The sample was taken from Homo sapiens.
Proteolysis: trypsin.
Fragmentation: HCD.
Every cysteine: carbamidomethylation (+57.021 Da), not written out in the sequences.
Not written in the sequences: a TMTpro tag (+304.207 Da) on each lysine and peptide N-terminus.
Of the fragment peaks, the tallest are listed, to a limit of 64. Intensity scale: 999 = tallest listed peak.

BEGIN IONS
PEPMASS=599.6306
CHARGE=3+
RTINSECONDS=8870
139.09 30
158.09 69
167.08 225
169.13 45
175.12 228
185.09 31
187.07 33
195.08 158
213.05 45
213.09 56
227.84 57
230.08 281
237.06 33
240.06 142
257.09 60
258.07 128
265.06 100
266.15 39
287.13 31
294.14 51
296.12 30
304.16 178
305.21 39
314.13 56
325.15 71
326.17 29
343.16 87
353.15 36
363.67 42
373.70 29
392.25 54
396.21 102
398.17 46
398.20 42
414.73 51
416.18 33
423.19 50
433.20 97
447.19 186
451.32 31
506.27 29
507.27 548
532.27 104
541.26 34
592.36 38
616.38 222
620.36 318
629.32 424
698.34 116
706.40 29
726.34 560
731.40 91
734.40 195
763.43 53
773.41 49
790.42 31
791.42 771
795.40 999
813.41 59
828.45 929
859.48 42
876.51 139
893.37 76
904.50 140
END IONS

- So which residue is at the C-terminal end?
  Residue: arginine (R).

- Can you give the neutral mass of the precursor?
  1795.870 Da, i.e. (m/z − 1.00728) × 3.

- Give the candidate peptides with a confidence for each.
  {"SDLNGLPS[+79.9663]PVEER": "99%"}

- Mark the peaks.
  175.12 -> y(1); 304.16 -> y(2); 433.20 -> y(3); 532.27 -> y(4); 629.32 -> y(5); 893.37 -> y(7); 447.19 -> y(7)^2; 392.25 -> b(1); 507.27 -> b(2); 620.36 -> b(3); 734.40 -> b(4); 791.42 -> b(5); 904.50 -> b(6); 158.09 -> y(1)-NH3; 287.13 -> y(2)-NH3; 416.18 -> y(3)-NH3; 698.34 -> y(6)-H3PO4; 795.40 -> y(7)-H3PO4; 398.20 -> y(7)-H3PO4^2; 773.41 -> b(5)-H2O; 592.36 -> a(3); 706.40 -> a(4); 763.43 -> a(5); 876.51 -> a(6); 237.06 -> internal-PS[+79.9663]-CO; 265.06 -> internal-PS[+79.9663]; 326.17 -> internal-PVE; 343.16 -> internal-DLN; 305.21 -> whole tag

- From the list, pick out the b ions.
  b1, b2, b3, b4, b5 and b6.

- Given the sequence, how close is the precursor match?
  Calculated m/z 599.6299 implies an error of +1.2 ppm.